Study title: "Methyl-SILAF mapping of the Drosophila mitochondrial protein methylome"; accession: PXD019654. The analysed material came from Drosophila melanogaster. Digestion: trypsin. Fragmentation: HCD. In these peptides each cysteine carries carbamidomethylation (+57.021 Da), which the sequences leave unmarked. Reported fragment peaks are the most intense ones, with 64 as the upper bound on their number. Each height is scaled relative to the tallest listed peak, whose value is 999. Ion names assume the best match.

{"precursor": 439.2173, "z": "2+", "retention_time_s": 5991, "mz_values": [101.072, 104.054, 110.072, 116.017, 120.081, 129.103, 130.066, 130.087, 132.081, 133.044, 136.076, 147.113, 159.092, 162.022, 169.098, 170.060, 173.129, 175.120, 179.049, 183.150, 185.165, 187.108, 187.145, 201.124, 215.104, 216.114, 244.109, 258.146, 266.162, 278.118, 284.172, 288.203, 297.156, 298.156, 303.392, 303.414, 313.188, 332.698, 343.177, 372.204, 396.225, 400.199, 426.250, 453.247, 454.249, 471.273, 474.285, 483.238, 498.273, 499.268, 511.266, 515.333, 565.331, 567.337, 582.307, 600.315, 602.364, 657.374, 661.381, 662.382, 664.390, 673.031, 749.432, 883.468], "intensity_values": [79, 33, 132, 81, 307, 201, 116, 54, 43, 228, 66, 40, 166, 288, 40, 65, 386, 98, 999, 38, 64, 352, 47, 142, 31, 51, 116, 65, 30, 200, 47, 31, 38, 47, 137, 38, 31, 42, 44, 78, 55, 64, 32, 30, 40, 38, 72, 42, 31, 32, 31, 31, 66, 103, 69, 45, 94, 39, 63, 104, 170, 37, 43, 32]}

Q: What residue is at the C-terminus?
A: The residue is cysteine (C).

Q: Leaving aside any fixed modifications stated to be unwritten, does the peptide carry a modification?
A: No, there is none to report.

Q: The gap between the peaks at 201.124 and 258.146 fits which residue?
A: For a gap of 57.022, the match is glycine (G), with residue mass 57.021.

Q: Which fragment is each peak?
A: 179.049: y1; 278.118: y2; 201.124: b2; 258.146: b3; 600.315: b6; 396.225: b5-H2O; 582.307: b6-H2O; 173.129: a2; 313.188: VGVG internal; 343.177: VGW internal; 400.199: GVGW internal; 133.044: imm C(cam); 159.092: imm W

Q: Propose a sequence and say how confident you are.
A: TVGVGWVC [fairly high]

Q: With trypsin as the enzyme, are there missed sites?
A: It has none.

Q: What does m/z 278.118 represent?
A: At m/z 278.118: y2, corresponding to the last 2 residues (VC), charge 1+.